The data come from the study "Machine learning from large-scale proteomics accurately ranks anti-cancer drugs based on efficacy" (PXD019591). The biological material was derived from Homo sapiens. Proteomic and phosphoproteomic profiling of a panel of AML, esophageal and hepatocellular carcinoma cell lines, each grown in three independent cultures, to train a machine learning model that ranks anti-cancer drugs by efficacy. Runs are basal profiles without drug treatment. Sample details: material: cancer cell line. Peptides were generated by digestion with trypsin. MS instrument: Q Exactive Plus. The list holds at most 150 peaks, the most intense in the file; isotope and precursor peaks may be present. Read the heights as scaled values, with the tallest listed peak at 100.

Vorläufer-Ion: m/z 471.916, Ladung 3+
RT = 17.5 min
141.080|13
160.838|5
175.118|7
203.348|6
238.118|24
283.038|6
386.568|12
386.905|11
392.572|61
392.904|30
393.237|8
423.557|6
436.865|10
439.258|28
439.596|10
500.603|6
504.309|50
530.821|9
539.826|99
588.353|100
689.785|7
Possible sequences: no reliable match
Precursor neutral mass: 1412.726 Da